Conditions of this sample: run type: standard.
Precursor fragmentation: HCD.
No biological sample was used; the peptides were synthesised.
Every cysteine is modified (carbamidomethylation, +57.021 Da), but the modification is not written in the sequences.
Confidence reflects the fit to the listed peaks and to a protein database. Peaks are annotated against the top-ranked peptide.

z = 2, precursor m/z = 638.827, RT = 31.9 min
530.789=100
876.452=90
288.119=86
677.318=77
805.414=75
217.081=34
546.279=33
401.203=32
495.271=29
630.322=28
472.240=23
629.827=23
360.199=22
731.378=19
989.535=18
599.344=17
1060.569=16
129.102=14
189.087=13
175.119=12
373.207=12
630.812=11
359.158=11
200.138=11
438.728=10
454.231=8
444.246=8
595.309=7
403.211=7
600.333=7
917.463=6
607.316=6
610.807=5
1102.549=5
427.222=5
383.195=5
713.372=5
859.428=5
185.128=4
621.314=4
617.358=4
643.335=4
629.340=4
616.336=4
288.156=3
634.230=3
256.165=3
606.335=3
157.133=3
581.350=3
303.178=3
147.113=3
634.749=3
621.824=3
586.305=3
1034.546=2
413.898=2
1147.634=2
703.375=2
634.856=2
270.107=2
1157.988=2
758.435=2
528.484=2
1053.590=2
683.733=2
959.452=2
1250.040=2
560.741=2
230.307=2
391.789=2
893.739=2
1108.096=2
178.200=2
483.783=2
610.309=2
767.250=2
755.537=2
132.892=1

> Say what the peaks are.
175.119 y(1) +R; 303.178 y(2) +Q; 360.199 y(3) +G; 546.279 y(4) +W; 677.318 y(5) +M; 805.414 y(6) +K; 403.211 y(6)++; 876.452 y(7) +A; 438.728 y(7)++; 989.535 y(8) +L; 495.271 y(8)++; 1060.569 y(9) +A; 530.789 y(9)++; 595.309 y(10)++ +E; 217.081 b(2) +SE; 288.119 b(3) +A; 401.203 b(4) +L; 472.240 b(5) +A; 600.333 b(6) +K; 731.378 b(7) +M; 917.463 b(8) +W; 859.428 y(7)-NH3; 586.305 y(10)-H2O++; 270.107 b(3)-H2O; 383.195 b(4)-H2O; 454.231 b(5)-H2O; 713.372 b(7)-H2O; 189.087 a(2); 373.207 a(4); 444.246 a(5); 629.827 p-H2O++; 157.133 int. AL-CO; 185.128 int. AL; 200.138 int. AK; 256.165 int. ALA

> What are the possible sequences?
SEALAKMWGQR
Est. probability: 99%

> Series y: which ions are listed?
y1, y2, y3, y4, y5, y6, y7, y8, y9 and y10.

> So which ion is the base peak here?
For m/z 530.789, the assignment is y(9)++: the last 9 residues (ALAKMWGQR), charge 2+.

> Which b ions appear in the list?
b2, b3, b4, b5, b6, b7 and b8.